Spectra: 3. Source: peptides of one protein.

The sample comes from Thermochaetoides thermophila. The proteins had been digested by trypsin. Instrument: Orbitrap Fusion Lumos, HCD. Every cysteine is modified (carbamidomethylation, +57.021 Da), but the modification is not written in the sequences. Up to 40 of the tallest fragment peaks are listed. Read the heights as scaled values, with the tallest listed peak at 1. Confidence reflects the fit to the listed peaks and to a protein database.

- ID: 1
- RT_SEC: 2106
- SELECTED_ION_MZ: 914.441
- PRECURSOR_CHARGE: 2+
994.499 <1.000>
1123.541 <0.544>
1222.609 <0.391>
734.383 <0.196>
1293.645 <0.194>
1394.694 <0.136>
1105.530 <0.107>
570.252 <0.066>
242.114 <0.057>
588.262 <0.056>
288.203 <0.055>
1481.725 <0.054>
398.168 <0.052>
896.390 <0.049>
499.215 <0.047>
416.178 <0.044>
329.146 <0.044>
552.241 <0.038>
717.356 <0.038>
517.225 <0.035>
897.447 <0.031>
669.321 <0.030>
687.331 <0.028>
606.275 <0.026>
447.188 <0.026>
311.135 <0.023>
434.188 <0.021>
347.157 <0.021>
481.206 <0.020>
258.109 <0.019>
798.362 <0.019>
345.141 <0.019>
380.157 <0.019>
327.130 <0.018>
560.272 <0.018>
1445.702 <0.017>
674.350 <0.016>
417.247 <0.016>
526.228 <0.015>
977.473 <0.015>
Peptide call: ATSSSTAVEPYPGYELR (99%)
Fragment ions:
| m/z | ion |
|---|---|
| 242.114 | b3-H2O |
| 288.203 | y2 |
| 329.146 | b4-H2O |
| 347.157 | b4 |
| 416.178 | b5-H2O |
| 417.247 | y3 |
| 434.188 | b5 |
| 447.188 | internal PGYE |
| 481.206 | internal YPGY |
| 517.225 | b6-H2O |
| 560.272 | internal PGYEL |
| 588.262 | b7-H2O |
| 606.275 | b7 |
| 687.331 | b8-H2O |
| 717.356 | y6-NH3 |
| 734.383 | y6 |
| 897.447 | y7 |
| 977.473 | y8-NH3 |
| 994.499 | y8 |
| 1105.530 | y9-H2O |
| 1123.541 | y9 |
| 1222.609 | y10 |
| 1293.645 | y11 |
| 1394.694 | y12 |
| 1481.725 | y13 |

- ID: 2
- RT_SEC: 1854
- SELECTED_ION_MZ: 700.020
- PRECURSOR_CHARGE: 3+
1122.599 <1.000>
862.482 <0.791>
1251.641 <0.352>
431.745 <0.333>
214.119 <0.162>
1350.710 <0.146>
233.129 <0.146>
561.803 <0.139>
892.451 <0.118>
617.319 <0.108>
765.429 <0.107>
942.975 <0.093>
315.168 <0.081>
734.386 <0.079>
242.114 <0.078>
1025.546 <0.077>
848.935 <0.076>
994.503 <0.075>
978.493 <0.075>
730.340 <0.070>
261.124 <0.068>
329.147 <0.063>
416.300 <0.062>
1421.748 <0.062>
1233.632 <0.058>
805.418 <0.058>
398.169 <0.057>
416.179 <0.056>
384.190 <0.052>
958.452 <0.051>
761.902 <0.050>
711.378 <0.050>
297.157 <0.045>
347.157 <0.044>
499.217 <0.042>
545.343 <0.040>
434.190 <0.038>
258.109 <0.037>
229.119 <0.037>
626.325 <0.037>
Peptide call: AAATSSSTAVEPYPGYELRK (99%)
Fragment ions:
| m/z | ion |
|---|---|
| 214.119 | b3 |
| 229.119 | internal VE |
| 233.129 | internal PY-CO |
| 261.124 | internal PY |
| 297.157 | b4-H2O |
| 315.168 | b4 |
| 347.157 | internal ATSS |
| 384.190 | b5-H2O |
| 416.300 | y3 |
| 431.745 | y7 2+ |
| 545.343 | y4 |
| 561.803 | y9 2+ |
| 617.319 | y10-H2O 2+ |
| 626.325 | y10 2+ |
| 711.378 | y12 2+ |
| 730.340 | b9-H2O |
| 761.902 | y13 2+ |
| 765.429 | y6 |
| 805.418 | y14 2+ |
| 848.935 | y15 2+ |
| 862.482 | y7 |
| 892.451 | y16 2+ |
| 942.975 | y17 2+ |
| 958.452 | b11-H2O |
| 978.493 | y18 2+ |
| 1025.546 | y8 |
| 1122.599 | y9 |
| 1233.632 | y10-H2O |
| 1251.641 | y10 |
| 1350.710 | y11 |
| 1421.748 | y12 |

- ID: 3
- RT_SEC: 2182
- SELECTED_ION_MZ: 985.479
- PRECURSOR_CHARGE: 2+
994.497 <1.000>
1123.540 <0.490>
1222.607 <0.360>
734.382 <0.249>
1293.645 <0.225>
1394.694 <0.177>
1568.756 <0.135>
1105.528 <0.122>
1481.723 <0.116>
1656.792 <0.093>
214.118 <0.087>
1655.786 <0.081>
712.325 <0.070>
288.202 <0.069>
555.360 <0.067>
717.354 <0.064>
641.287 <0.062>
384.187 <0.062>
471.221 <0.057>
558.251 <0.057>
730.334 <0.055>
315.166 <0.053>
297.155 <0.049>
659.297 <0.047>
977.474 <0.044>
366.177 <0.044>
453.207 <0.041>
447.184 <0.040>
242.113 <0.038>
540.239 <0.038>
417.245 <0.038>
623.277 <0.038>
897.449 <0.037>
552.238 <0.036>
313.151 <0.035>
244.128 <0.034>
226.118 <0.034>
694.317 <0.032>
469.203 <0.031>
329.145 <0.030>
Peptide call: AAATSSSTAVEPYPGYELR (99%)
Fragment ions:
| m/z | ion |
|---|---|
| 214.118 | b3 |
| 226.118 | internal AAT-H2O |
| 244.128 | internal AAT |
| 288.202 | y2 |
| 297.155 | b4-H2O |
| 315.166 | b4 |
| 384.187 | b5-H2O |
| 417.245 | y3 |
| 447.184 | internal PGYE |
| 471.221 | b6-H2O |
| 558.251 | b7-H2O |
| 659.297 | b8-H2O |
| 717.354 | y6-NH3 |
| 730.334 | b9-H2O |
| 734.382 | y6 |
| 897.449 | y7 |
| 977.474 | y8-NH3 |
| 994.497 | y8 |
| 1105.528 | y9-H2O |
| 1123.540 | y9 |
| 1222.607 | y10 |
| 1293.645 | y11 |
| 1394.694 | y12 |
| 1481.723 | y13 |
| 1568.756 | y14 |
| 1655.786 | y15 |
| 1656.792 | y15 M+1 |

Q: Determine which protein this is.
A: NADH-ubiquinone oxidoreductase-like protein (CTHT_0046020, G0S9I6, Chaetomium thermophilum).

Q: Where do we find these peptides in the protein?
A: AAATSSSTAVEPYPGYELR (40-58), AAATSSSTAVEPYPGYELRK (40-59), ATSSSTAVEPYPGYELR (42-58).

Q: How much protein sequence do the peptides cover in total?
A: They account for 20 of the protein's 230 residues (9%).